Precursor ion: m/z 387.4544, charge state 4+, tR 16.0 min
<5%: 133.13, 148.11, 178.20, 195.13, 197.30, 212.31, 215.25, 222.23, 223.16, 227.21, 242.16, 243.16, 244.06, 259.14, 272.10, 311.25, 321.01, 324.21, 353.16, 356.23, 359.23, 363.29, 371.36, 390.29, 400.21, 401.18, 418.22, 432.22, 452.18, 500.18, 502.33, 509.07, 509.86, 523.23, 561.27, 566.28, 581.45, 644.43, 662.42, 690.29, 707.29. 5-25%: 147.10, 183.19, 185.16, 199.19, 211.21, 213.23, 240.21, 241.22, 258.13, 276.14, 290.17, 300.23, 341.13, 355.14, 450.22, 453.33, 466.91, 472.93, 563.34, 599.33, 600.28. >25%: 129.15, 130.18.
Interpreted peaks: {"y1": 147.10, "y2": 276.14, "y4": 502.33, "y5": 599.33, "y1-H2O": 129.15, "y2-H2O": 258.13, "y6-H2O^2+": 355.14}
Possible sequences: {"LKEC(cam)C(cam)EKPLLEK": "very likely, 90%"}
Mods: carbamidomethylation on C4 and carbamidomethylation on C5; Molecular formula: C66H115N17O21S2; Theoretical neutral mass: 1545.7895 Da; Precursor error: -0.6 ppm; Cleavages seen: 4 of 11; Precursor neutral mass: 1545.788 Da; Order not shown by the fragments: L1-K7

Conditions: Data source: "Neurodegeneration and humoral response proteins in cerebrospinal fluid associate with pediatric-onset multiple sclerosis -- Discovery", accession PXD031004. Sample source (organism): Homo sapiens. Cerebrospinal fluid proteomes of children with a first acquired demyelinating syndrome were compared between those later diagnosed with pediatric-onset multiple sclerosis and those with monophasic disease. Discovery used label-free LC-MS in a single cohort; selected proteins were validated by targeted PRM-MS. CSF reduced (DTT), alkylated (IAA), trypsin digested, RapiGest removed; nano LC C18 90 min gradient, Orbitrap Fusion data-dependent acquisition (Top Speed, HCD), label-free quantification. Experimental condition: material: cerebrospinal fluid; time: first demyelinating attack. The enzyme used for digestion was trypsin. The instrument was Orbitrap Fusion. Fragments were measured at unit resolution, so match them within 0.5 m/z.